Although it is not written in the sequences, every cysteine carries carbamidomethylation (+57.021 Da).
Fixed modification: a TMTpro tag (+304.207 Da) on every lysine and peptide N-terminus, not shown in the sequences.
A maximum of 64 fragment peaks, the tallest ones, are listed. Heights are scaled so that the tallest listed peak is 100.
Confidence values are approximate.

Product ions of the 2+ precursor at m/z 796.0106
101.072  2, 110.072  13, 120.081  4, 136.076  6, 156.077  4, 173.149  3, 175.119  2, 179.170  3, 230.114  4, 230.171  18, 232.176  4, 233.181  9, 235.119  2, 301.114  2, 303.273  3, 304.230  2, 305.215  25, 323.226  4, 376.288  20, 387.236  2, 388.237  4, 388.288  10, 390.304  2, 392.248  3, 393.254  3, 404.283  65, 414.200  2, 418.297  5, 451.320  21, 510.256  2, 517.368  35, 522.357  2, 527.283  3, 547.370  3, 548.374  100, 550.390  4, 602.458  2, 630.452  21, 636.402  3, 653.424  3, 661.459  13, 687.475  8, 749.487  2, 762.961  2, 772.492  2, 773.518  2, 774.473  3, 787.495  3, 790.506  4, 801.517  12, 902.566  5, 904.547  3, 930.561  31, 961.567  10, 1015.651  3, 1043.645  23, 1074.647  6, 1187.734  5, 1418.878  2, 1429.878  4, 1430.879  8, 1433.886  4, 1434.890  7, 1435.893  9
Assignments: {"y1+ +K": 451.320, "y2+ +P": 548.374, "y3+ +L": 661.459, "y4+ +E": 790.506, "y5+ +N": 904.547, "y6+ +G": 961.567, "y7+ +L": 1074.647, "y8+ +I": 1187.734, "b1+ +V": 404.283, "b2+ +I": 517.368, "b3+ +L": 630.452, "b4+ +G": 687.475, "b5+ +N": 801.517, "b6+ +E": 930.561, "b7+ +L": 1043.645, "y4-H2O+": 772.492, "y4-NH3++": 387.236, "a1+": 376.288, "a3+": 602.458, "a5+": 773.518, "a6+": 902.566, "a7+": 1015.651, "precursor-NH3++": 787.495, "int(GNE)": 301.114, "int(LGNE)": 414.200, "cleaved tag": 305.215}
Putative peptide: VILGNELPK
Reliability: 99%
Chemical formula: C61[13C]14H129N13[15N]4O19
Calculated mass: 1590.0002 Da
Precursor error: +4.1 ppm
Explained intensity: 72%
Protein's organism: Homo sapiens
Neutral mass: 1590.007 Da
Order not fixed by the main ion series: none

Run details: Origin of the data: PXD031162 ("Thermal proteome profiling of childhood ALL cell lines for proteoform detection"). The sample is from Homo sapiens. Thermal proteome profiling of 20 childhood B cell precursor acute lymphoblastic leukemia cell lines was used to detect functional proteoform groups from peptide melting curves and to link proteoform thermal stability to drug sensitivity. Each TMTpro 16-plex set combines eight heating temperatures (41–63 °C) of two cell lines and was deeply fractionated by HiRIEF before LC-MS/MS. Sample conditions: material: cells; health: childhood B cell precursor acute lymphoblastic leukemia; extract: soluble protein after heat treatment; fraction: 55. Digestion was done with trypsin. Tandem mass spectra were obtained on Q Exactive HF by means of HCD fragmentation.